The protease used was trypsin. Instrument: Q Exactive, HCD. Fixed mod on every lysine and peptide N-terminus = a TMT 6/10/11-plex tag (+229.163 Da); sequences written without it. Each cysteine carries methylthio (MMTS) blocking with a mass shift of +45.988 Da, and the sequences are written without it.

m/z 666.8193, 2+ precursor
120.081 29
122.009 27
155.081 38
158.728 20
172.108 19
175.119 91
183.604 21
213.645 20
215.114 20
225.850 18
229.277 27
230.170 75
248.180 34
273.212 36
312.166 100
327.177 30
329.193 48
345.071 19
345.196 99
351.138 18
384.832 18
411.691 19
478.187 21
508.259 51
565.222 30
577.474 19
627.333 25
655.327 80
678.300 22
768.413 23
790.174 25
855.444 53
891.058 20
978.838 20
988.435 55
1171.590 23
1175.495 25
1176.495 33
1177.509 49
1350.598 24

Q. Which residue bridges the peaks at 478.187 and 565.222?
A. Taking the difference yields 87.035, in agreement with serine (S), residue mass 87.032.

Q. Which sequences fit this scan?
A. DYFLSCPGR 0.99

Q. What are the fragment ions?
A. 120.081 [Imm-F], 155.081 [internal-PG], 175.119 [y1], 215.114 [y2-17], 230.170 [intact tag], 312.166 [y3-17], 329.193 [y3], 345.196 [b1], 478.187 [y4], 508.259 [b2], 565.222 [y5], 627.333 [a3], 655.327 [b3], 678.300 [y6], 768.413 [b4], 855.444 [b5], 988.435 [y8]

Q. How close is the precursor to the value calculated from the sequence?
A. m/z calculated: 666.8175. Resulting error: +2.6 ppm.